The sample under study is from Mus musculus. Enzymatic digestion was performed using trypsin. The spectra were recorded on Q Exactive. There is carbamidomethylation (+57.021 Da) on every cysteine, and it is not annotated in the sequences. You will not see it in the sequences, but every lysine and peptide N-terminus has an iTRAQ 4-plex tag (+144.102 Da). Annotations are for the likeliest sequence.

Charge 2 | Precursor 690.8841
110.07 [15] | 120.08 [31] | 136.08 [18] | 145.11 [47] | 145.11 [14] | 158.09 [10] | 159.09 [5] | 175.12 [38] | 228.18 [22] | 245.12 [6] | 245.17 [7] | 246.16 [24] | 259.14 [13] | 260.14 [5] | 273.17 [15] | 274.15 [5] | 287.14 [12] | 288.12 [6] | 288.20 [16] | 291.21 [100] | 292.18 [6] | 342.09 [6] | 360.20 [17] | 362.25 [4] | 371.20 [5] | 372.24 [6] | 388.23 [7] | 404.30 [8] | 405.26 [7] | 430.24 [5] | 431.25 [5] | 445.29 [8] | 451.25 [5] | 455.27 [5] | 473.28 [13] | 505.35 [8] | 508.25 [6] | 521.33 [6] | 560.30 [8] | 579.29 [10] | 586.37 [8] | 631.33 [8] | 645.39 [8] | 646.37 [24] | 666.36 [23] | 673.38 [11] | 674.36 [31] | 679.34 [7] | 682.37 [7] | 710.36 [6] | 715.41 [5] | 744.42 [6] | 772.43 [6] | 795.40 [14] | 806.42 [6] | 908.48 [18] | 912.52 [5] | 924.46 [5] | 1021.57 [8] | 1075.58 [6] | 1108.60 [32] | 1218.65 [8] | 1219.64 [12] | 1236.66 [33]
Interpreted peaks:
145.11: intact tag
175.12: y1
1108.60: y10
120.08: immonium F
666.36: y6
908.48: y8
360.20: b2
273.17: b1
795.40: y7
473.28: b3
158.09: y1-NH3
1021.57: y9
445.29: a3
586.37: b4
682.37: prec-NH3^2
245.17: a1
245.12: y2-NH3
772.43: b6
715.41: b5
455.27: b3-H2O
Proposed peptides:
1. QSILEGLSFSR (confident, 99%)
Mods: only the fixed ones; Formula: C58[13C]3H101N16[15N]O19; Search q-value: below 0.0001; Source protein: Constitutive coactivator of PPAR-gamma-like protein 1 (FAM120A, Q6A0A9); Residues: 838-848; Species: Mus musculus